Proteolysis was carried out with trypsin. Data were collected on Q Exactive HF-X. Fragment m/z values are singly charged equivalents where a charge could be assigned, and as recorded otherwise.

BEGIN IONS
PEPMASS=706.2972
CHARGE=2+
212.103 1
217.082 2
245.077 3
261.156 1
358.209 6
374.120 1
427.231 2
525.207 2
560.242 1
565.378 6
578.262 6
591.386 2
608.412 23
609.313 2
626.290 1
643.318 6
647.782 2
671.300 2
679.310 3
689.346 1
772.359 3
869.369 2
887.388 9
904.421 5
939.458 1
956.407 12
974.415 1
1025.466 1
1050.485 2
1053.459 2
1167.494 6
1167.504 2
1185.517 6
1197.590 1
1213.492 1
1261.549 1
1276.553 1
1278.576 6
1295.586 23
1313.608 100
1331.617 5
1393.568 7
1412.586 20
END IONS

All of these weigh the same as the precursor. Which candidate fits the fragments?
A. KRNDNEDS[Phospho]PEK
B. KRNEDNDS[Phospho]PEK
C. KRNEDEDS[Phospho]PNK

Pick C, KRNEDEDS[Phospho]PNK. How many b and y ions match? 0 for A, 1 for B and 6 for C.

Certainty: 99%
Labelled peaks:
y(2) +NK: 261.16
y(3) +P: 358.21
y(4) +S[Phospho]: 525.21
b(5): 643.32
b(6) +E: 772.36
b(7) +D: 887.39
y(4)-98: 427.23
y(6)-98: 671.30
y(10)-98: 1185.52
b(5)-17: 626.29
b(7)-18: 869.37
b(8)-98: 956.41
b(9)-98: 1053.46
b(10)-98: 1167.50